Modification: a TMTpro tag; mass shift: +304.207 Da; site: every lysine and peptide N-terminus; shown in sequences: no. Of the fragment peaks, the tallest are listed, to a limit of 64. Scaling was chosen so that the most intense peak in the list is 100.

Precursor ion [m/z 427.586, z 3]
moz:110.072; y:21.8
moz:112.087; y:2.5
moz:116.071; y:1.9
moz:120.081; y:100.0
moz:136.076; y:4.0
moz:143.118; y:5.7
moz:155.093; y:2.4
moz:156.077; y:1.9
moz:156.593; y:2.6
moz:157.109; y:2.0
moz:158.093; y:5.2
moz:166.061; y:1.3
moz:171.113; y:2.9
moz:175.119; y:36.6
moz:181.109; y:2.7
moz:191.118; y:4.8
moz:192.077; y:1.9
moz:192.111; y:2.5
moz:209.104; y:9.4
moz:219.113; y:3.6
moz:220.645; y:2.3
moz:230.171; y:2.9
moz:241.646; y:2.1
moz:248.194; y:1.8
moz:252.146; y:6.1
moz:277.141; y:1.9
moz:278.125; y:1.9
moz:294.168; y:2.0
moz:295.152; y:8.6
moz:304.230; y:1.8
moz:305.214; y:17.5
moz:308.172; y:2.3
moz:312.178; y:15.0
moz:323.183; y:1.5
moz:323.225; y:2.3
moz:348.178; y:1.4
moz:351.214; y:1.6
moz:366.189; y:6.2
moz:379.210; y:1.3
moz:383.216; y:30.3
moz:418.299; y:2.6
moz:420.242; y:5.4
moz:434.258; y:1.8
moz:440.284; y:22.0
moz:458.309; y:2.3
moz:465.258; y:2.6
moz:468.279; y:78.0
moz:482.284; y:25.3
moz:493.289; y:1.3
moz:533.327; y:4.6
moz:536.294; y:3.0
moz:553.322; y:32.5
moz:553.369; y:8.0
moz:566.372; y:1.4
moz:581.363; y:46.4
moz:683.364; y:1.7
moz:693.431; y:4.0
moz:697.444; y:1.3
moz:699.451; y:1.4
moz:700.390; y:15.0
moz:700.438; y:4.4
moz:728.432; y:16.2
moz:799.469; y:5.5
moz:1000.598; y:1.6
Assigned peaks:
- H immonium, 110.072
- R-NH3 immonium, 112.087
- F immonium, 120.081
- Y immonium, 136.076
- int(AV-CO), 143.118
- y2++, 156.593
- y1-H2O, 157.109
- y1-NH3, 158.093
- int(AV), 171.113
- y1, 175.119
- int(AH-CO), 181.109
- int(FA-CO), 191.118
- y3++, 192.111
- int(AH), 209.104
- int(FA), 219.113
- y4++, 241.646
- y2-H2O, 294.168
- y2-NH3, 295.152
- cleaved tag, 305.214
- int(VAH), 308.172
- y2, 312.178
- y3-NH3, 366.189
- int(AVAH), 379.210
- y3, 383.216
- a1, 440.284
- y4-NH3, 465.258
- b1, 468.279
- y4, 482.284
- y5-NH3, 536.294
- y5, 553.322
- a2, 553.369
- b2, 581.363
- y6-NH3, 683.364
- y6, 700.390
- a3, 700.438
- b3, 728.432
- b4, 799.469
Best candidate: YIFAVAHR
Match confidence: very strong
Formula: C55[13C]7H94N14[15N]2O13
Matched intensity: 90%
Bonds covered: 7 of 7
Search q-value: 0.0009
Taxon: Homo sapiens
Precursor neutral mass: 1279.736 Da
Residues whose order the peaks leave open: none

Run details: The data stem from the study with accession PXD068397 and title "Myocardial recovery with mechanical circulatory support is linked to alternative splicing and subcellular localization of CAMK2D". The biological source of the sample is Homo sapiens. Proteins were proteolysed with trypsin. Instrument: Q Exactive HF-X. These are deconvoluted peaks, so an ion of higher charge, the precursor included, can appear at its 1+ m/z.